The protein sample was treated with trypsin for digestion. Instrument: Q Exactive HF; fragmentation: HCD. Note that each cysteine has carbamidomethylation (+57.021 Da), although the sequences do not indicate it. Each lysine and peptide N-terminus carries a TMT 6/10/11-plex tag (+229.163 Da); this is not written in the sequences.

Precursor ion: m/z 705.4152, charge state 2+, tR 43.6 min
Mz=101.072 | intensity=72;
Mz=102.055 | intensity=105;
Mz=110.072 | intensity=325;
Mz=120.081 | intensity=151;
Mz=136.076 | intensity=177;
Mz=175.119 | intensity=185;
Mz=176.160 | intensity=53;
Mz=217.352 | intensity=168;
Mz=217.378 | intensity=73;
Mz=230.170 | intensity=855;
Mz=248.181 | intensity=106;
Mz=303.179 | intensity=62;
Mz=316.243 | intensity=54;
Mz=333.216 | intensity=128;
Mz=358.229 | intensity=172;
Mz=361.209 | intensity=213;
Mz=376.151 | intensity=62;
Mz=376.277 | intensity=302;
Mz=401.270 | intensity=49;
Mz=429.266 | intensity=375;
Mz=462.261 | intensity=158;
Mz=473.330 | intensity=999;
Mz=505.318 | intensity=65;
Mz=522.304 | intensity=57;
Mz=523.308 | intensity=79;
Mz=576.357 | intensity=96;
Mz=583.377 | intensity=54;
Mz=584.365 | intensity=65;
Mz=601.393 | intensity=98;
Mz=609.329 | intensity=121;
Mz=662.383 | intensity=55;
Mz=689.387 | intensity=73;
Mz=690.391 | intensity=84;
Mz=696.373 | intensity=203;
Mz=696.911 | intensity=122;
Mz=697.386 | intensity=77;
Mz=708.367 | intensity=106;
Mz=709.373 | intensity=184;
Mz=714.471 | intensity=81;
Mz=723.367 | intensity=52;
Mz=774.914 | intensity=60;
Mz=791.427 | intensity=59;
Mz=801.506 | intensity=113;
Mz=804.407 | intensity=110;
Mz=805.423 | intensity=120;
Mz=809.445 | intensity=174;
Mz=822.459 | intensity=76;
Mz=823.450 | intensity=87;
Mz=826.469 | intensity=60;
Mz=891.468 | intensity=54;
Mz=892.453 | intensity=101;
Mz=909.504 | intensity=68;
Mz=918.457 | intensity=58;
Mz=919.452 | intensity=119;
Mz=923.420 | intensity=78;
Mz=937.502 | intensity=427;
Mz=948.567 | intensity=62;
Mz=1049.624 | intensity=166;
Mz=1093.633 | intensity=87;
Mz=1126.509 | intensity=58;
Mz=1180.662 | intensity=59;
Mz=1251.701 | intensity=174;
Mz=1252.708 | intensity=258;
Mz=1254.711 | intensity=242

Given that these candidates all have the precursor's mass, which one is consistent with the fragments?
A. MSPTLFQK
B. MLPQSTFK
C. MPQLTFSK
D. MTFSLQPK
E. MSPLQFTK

D: MTFSLQPK. How many b and y ions match? 3 for A, 3 for B, 3 for C, 12 for D and 3 for E.

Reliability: very high
Peak annotations: 101.072: immonium Q | 120.081: immonium F | 230.170: cleaved tag | 333.216: a1+ | 361.209: b1+ | 376.277: y1+ | 462.261: b2+ | 473.330: y2+ | 583.377: y3-H2O+ | 584.365: y3-NH3+ | 601.393: y3+ | 609.329: b3+ | 696.911: precursor-NH3++ | 714.471: y4+ | 791.427: b5-H2O+ | 801.506: y5+ | 809.445: b5+ | 909.504: a6+ | 937.502: b6+ | 948.567: y6+ | 1049.624: y7+